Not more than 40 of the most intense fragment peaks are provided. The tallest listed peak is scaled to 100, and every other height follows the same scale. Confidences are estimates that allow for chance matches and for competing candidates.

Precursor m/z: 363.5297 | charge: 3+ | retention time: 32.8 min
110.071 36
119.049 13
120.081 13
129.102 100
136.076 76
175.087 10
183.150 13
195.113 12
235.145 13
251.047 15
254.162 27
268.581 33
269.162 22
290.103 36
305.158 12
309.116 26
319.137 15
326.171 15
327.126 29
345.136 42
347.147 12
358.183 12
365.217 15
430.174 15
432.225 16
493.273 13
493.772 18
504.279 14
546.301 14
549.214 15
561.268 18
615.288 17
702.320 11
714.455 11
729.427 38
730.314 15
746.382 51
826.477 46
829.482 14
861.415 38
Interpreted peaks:
269.162 → y2 +HL
432.225 → y3 +Y
561.268 → y4 +E
746.382 → y6 +GK
861.415 → y7 +D
326.171 → b3-NH3
430.174 → EYH internal
110.071 → H immonium
136.076 → Y immonium
Proposed peptide: KVDGKEYHL
Confidence: very high, 99%
Molecular formula: C49H77N13O15; Precursor mass error: +1.0 ppm; Species: Homo sapiens

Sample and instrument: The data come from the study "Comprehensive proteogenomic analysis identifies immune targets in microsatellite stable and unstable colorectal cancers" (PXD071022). The sample originates from Homo sapiens. Sample conditions: material: primary tumor tissue (colon); clinical group: mucinous adenocarcinoma; extract: HLA class I peptides (W6/32 immunoprecipitation). No protease was added before measurement. Measurements were performed with Orbitrap Ascend as the instrument.